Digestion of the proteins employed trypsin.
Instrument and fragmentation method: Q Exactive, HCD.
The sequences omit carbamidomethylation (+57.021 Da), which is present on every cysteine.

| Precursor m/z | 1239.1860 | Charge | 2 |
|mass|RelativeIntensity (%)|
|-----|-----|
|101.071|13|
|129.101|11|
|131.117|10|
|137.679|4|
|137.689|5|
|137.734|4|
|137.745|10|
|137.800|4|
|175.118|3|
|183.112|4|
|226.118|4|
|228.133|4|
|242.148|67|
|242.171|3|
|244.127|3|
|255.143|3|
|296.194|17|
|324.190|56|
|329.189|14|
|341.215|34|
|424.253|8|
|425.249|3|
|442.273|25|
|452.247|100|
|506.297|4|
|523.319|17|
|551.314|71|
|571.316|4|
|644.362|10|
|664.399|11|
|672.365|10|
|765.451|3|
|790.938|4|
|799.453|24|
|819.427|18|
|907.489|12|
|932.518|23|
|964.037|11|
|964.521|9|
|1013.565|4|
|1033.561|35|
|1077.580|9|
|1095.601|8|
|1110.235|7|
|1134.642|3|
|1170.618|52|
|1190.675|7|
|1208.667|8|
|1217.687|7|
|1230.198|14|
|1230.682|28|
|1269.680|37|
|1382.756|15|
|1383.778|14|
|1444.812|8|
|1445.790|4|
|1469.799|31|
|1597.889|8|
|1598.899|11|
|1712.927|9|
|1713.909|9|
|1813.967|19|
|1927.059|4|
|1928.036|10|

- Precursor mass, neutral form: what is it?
  Subtract 1.00728 from the m/z and multiply the result by 2: 2476.357 Da.

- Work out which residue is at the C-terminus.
  Arginine (R)

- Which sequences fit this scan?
  (-17.03)-QVLQVITDKSIVHTLFTEIGPR
Confidence: 0.99

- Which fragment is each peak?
  - y1, 175.118
- y3, 329.189
- y4, 442.273
- y5, 571.316
- y6, 672.365
- y7, 819.427
- y8, 932.518
- y9, 1033.561
- y10, 1170.618
- y11, 1269.680
- y12, 1382.756
- y13, 1469.799
- y14, 1597.889
- y14 2+, 799.453
- y15, 1712.927
- y16, 1813.967
- y16 2+, 907.489
- y17, 1927.059
- y17 2+, 964.037
- y18 2+, 1013.565
- y19 2+, 1077.580
- b3, 324.190
- b4, 452.247
- b5, 551.314
- b6, 664.399
- b7, 765.451
- b10, 1095.601
- b11, 1208.667
- b13, 1444.812
- y2-NH3, 255.143
- y4-NH3, 425.249
- y14-NH3 2+, 790.938
- b11-H2O, 1190.675
- a2, 183.112
- a3, 296.194
- a4, 424.253
- a5, 523.319
- precursor-H2O 2+, 1230.198
- precursor-NH3 2+, 1230.682
- int(QV), 228.133
- int(LQ), 242.148
- int(DK), 244.127
- int(VLQ), 341.215
- Q immonium, 101.071
- y14 M+1, 1598.899

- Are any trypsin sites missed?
  Missed sites: 1, after K9.

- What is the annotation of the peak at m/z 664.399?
  Peak m/z 664.399 -> b6: the first 6 residues (QVLQVI), charge 1+.

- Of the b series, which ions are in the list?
  b3, b4, b5, b6, b7, b10, b11 and b13.